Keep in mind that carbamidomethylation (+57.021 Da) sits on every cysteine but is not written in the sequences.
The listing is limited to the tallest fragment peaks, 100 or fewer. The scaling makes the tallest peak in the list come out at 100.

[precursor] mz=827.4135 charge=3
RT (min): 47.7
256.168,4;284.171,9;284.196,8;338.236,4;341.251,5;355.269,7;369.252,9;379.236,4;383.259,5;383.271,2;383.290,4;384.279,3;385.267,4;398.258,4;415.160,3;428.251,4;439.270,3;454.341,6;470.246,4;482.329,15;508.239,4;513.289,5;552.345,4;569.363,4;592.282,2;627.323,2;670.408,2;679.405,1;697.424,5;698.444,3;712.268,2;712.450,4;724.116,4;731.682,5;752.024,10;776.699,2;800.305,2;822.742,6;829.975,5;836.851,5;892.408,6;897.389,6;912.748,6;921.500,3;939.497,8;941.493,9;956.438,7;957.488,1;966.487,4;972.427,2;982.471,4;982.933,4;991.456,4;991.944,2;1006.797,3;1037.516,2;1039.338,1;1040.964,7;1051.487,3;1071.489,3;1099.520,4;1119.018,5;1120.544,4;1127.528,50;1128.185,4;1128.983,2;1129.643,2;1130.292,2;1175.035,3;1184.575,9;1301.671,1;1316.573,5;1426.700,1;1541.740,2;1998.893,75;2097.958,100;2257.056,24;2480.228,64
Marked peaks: 284.171 y2, 939.497 y8, 470.246 y8++, 592.282 y10++, 892.408 y15++, 956.438 y16++, 1998.893 y17, 2097.958 y18, 1127.528 y20++, 752.024 y20+++, 284.196 b3, 383.271 b4, 482.329 b5, 569.363 b6, 697.424 b7, 1426.700 b13, 1541.740 b14, 1040.964 y18-NH3++, 1119.018 y20-NH3++, 679.405 b7-H2O, 355.269 a4, 454.341 a5, 2480.228 p, 256.168 internal GVV, 369.252 internal IGVV, 428.251 internal VSQI
Candidate peptides:
  IIGVVSQINEEDEDPSKDDIHK, probability 90%
Elemental formula: C105H170N28O41; Monoisotopic mass: 2479.2078 Da; Source protein: Lon protease (lon, A5FG89); Protein positions: 82-103

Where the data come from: Biological source: Flavobacterium johnsoniae. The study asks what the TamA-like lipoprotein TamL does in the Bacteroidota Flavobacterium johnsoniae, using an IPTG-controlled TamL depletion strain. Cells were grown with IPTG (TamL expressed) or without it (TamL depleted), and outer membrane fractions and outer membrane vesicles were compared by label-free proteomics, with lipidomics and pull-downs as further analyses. The sample: medium: CYE medium. Peptides were generated by digestion with trypsin. Mass spectrometer used: timsTOF Pro.